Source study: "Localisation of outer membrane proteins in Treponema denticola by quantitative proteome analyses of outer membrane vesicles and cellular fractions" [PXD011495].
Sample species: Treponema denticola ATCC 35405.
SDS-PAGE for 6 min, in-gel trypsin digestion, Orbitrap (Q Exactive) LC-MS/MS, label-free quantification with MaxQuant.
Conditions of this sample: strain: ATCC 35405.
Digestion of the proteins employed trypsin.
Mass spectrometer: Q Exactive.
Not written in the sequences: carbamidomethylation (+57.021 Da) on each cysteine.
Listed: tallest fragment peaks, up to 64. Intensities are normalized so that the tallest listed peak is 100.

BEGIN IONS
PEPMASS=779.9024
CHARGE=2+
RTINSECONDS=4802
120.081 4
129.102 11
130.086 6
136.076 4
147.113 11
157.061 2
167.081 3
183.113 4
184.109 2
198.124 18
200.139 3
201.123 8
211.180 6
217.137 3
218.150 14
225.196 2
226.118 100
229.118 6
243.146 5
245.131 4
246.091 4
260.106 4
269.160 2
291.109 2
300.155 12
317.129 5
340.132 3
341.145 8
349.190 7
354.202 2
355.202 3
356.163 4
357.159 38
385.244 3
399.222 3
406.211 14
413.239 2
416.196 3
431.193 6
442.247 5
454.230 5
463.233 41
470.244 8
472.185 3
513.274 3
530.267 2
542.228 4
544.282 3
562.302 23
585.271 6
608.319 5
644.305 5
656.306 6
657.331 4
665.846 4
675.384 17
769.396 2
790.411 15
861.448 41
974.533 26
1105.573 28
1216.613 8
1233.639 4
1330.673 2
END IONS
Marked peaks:
147.113 → y1
218.150 → y2
349.190 → y3
406.211 → y4
463.233 → y5
562.302 → y6
675.384 → y7
790.411 → y8
861.448 → y9
974.533 → y10
1105.573 → y11
1233.639 → y12
1330.673 → y13
665.846 → y13^2+
229.118 → b2
454.230 → b4
585.271 → b5
769.396 → b7
129.102 → y1-18
130.086 → y1-17
200.139 → y2-18
544.282 → y11-18^2+
1216.613 → y12-17
608.319 → y12-18^2+
657.331 → y13-17^2+
201.123 → a2
198.124 → internal PQ-28
217.137 → internal MI-28
226.118 → internal PQ
245.131 → internal MI
246.091 → internal GGM
260.106 → internal QM
300.155 → internal IAD
317.129 → internal GGMA
341.145 → internal DPQ
357.159 → internal PQM
399.222 → internal ADIV
413.239 → internal IADI
431.193 → internal MIAD
470.244 → internal PQMI
472.185 → internal DPQM
656.306 → internal PQMIAD
Match: LDPQMIADIVGGMAK - confident
Molecular formula: C67H115N17O21S2 | Intensity explained: 88% | Cleavages seen: 13 of 14 | Taxon: Treponema denticola | Residues the ladder does not order: L1-D2